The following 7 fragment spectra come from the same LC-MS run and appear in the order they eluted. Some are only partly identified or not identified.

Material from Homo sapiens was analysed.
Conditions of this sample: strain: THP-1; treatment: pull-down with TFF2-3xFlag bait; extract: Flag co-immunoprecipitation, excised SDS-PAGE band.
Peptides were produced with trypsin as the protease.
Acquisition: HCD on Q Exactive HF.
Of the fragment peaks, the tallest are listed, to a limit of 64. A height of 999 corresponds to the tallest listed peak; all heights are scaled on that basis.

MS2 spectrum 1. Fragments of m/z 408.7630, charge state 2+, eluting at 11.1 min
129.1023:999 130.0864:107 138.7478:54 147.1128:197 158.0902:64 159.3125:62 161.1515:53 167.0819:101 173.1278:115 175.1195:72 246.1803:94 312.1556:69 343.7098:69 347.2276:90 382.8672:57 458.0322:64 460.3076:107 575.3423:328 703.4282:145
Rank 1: KLDILSK (prob. 35%); KLDLISK (prob. 35%); DKIITVK (prob. 10%); KLDSLIK (prob. 10%)
Measured neutral mass: 815.511 Da
Peak annotations (best match): 129.1023 is y1-H2O, 130.0864 is y1-NH3, 147.1128 is y1, 347.2276 is y3, 460.3076 is y4, 575.3423 is y5

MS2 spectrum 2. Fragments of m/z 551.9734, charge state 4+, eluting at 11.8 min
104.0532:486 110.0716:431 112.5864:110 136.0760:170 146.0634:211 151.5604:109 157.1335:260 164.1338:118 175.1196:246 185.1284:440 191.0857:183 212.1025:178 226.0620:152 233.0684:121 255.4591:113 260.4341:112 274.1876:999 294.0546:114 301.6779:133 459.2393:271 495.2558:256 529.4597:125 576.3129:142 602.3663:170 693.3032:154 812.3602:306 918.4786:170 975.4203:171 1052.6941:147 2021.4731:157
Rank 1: MSDPNM(+15.99)EANSHYGHNDDVR (prob. 35%); M(+15.99)SDPNMEANSHYGHNDDVR (prob. 25%); something else (prob. 40%)
Measured neutral mass: 2203.864 Da
Peak annotations (best match): 104.0532 is immonium M, 110.0716 is immonium H, 136.0760 is immonium Y, 175.1196 is y1, 191.0857 is a2, 212.1025 is int. PN, 274.1876 is y2, 812.3602 is y7, 975.4203 is y8

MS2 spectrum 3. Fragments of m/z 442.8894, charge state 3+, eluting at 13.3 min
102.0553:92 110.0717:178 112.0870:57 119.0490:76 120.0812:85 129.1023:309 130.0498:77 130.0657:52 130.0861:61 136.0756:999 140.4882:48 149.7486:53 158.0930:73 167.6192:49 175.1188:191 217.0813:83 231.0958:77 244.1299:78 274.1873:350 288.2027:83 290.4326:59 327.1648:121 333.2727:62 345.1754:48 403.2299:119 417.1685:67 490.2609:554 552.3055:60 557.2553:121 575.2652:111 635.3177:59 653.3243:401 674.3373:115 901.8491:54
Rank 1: KDTETVYSEVR (prob. 99%)
PTMs: none
Theoretical neutral mass: 1325.6463 Da
Share of listed intensity explained: 73%
Cleavages seen: 8 of 10
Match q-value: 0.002
Protein: Platelet endothelial cell adhesion molecule (PECAM1, P16284)
Measured neutral mass: 1325.646 Da
Peak annotations: 102.0553 is immonium E, 112.0870 is immonium R-NH3, 136.0756 is immonium Y, 158.0930 is y1-NH3, 175.1188 is y1, 217.0813 is int. DT, 231.0958 is int. TE, 244.1299 is b2, 274.1873 is y2, 327.1648 is y5++, 345.1754 is b3, 403.2299 is y3, 490.2609 is y4, 557.2553 is b5-H2O, 575.2652 is b5, 635.3177 is y5-H2O, 653.3243 is y5, 674.3373 is b6

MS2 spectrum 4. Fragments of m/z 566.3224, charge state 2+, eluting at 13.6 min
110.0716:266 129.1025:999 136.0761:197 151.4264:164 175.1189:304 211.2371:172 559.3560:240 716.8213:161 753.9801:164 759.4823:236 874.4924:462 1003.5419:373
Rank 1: KEDTVVATLR (prob. 99%)
PTMs: none
Theoretical neutral mass: 1130.6295 Da
Share of listed intensity explained: 37%
Cleavages seen: 4 of 9
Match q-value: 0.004
Protein: Proto-oncogene tyrosine-protein kinase receptor Ret (RET, P07949)
Measured neutral mass: 1130.630 Da
Peak annotations: 175.1189 is y1, 559.3560 is y5, 874.4924 is y8, 1003.5419 is y9

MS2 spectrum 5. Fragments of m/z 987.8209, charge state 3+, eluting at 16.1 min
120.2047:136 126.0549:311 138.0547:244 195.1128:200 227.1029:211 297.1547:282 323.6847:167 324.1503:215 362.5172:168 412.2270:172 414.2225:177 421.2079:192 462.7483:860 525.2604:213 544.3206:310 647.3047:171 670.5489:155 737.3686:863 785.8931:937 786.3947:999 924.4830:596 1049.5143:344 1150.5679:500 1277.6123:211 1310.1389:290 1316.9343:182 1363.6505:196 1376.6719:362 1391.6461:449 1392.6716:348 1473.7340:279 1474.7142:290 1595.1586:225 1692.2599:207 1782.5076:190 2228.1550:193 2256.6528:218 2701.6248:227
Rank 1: EGGVPGTRPGSPGQNPPPEPEPPADQQLR (prob. 90%)
PTMs: none
Theoretical neutral mass: 2960.4377 Da
Share of listed intensity explained: 63%
Cleavages seen: 9 of 28
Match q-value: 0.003
Protein: Adhesion G protein-coupled receptor A2 (ADGRA2, Q96PE1)
Measured neutral mass: 2960.441 Da
Peak annotations: 195.1128 is int. PP, 227.1029 is int. PE, 412.2270 is int. PGTR, 414.2225 is y7++, 421.2079 is int. PPPE, 462.7483 is y8++, 544.3206 is y4, 647.3047 is int. PPPEPE, 737.3686 is y13++, 785.8931 is y14++, 786.3947 is y14++ isotope, 924.4830 is y8, 1150.5679 is y10, 1277.6123 is b14, 1310.1389 is y25++, 1376.6719 is y12, 1391.6461 is b15, 1473.7340 is y13

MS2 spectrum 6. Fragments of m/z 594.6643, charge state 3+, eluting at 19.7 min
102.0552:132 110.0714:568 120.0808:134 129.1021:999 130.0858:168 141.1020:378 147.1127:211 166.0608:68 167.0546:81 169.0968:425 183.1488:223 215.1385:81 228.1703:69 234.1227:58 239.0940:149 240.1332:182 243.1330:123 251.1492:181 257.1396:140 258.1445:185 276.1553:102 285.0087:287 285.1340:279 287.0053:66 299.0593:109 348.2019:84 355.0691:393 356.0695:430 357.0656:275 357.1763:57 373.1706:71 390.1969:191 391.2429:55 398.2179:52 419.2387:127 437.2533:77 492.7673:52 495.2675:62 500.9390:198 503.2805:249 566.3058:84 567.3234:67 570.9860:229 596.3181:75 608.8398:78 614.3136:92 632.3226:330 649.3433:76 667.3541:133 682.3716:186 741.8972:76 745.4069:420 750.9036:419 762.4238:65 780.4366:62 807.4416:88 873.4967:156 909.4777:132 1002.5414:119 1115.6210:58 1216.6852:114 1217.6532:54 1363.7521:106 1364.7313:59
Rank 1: APIHFTIEKLELNEK (prob. 99%)
PTMs: none
Theoretical neutral mass: 1780.9723 Da
Share of listed intensity explained: 77%
Cleavages seen: 14 of 14
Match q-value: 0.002
Protein: Platelet endothelial cell adhesion molecule (PECAM1, P16284)
Measured neutral mass: 1780.971 Da
Peak annotations: 102.0552 is immonium E, 110.0714 is immonium H, 120.0808 is immonium F, 129.1021 is y1-H2O, 130.0858 is y1-NH3, 141.1020 is a2, 147.1127 is y1, 169.0968 is b2, 215.1385 is int. TI, 243.1330 is int. IE, 251.1492 is int. IH, 257.1396 is int. HF-CO, 258.1445 is y2-H2O, 276.1553 is y2, 285.1340 is int. HF, 348.2019 is int. PIH, 357.1763 is int. ELN, 373.1706 is y3-NH3, 390.1969 is y3, 391.2429 is a4, 398.2179 is int. IHF, 419.2387 is b4, 437.2533 is y7++, 492.7673 is y8-H2O++, 495.2675 is int. PIHF, 500.9390 is y12+++, 503.2805 is y4, 566.3058 is b5, 567.3234 is b10-NH3++, 570.9860 is y14+++, 596.3181 is int. PIHFT, 608.8398 is y10++, 614.3136 is y5-H2O, 632.3226 is y5, 649.3433 is b6-H2O, 667.3541 is b6, 682.3716 is y11++, 741.8972 is y12-H2O++, 745.4069 is y6, 750.9036 is y12++, 762.4238 is b7-H2O, 780.4366 is b7, 807.4416 is y13++, 873.4967 is y7, 909.4777 is b8, 1002.5414 is y8, 1115.6210 is y9, 1216.6852 is y10, 1363.7521 is y11

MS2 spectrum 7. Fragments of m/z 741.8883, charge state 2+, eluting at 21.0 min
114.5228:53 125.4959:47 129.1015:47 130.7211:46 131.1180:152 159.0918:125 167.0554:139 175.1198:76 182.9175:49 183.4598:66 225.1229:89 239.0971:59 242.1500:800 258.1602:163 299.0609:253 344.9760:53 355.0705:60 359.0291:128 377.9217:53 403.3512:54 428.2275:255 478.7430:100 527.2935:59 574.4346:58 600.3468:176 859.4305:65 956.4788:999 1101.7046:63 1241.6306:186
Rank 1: LQWVPGSDGASPIR (prob. 90%)
PTMs: none
Theoretical neutral mass: 1481.7627 Da
Share of listed intensity explained: 65%
Cleavages seen: 6 of 13
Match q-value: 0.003
Protein: Protein sidekick-1 (SDK1, Q7Z5N4)
Measured neutral mass: 1481.762 Da
Peak annotations: 159.0918 is immonium W, 175.1198 is y1, 225.1229 is b2-NH3, 242.1500 is b2, 428.2275 is b3, 478.7430 is y10++, 527.2935 is b4, 600.3468 is y6, 859.4305 is y9, 956.4788 is y10, 1241.6306 is y12